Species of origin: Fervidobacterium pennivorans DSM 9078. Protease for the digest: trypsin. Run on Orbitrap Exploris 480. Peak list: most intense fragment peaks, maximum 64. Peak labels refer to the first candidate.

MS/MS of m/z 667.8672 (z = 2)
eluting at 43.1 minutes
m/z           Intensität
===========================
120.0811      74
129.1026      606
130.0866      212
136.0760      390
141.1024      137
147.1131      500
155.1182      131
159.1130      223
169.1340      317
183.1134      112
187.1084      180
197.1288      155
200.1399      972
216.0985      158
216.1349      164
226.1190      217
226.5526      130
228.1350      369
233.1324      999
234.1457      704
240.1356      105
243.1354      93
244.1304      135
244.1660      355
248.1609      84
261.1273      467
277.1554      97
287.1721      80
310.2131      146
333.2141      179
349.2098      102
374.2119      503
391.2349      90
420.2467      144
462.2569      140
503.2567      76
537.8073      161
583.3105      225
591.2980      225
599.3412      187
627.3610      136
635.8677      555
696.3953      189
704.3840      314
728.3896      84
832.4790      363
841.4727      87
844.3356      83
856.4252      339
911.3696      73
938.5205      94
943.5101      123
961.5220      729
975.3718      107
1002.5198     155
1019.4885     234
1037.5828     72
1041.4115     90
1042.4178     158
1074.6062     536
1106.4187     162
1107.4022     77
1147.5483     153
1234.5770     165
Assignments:
| m/z | ion |
|---|---|
| 147.11 | y1 +K |
| 234.15 | y2 +S |
| 333.21 | y3 +V |
| 462.26 | y4 +E |
| 591.30 | y5 +E |
| 704.38 | y6 +I |
| 832.48 | y7 +K |
| 961.52 | y8 +E |
| 1074.61 | y9 +I |
| 537.81 | y9^2 |
| 261.13 | b2 +M[Oxidation]L |
| 374.21 | b3 +I |
| 503.26 | b4 +E |
| 1002.52 | b8 |
| 129.10 | y1-H2O |
| 130.09 | y1-NH3 |
| 216.13 | y2-H2O |
| 943.51 | y8-H2O |
| 197.13 | b2-CH4SO |
| 310.21 | b3-CH4SO |
| 938.52 | b8-CH4SO |
| 233.13 | a2 |
| 635.87 | p-CH4SO^2 |
| 243.14 | internal IE |
ID: M[Oxidation]LIEKIEEVSK
Confidence: 99%
Formula: C58H103N13O20S; Matched intensity: 53%; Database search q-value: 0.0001; Measured neutral mass: 1333.720 Da; Order taken from the database: M1-L2
Another precursor seems to contribute: VSGAYC[Carbamidomethyl]IYATTK (2+), giving b2 187.11, b3 244.13, y2 248.16, y3 349.21, y4 420.25, y5 583.31, y6 696.40, y7 856.43, y8 1019.49, y10 1147.55, y11 1234.58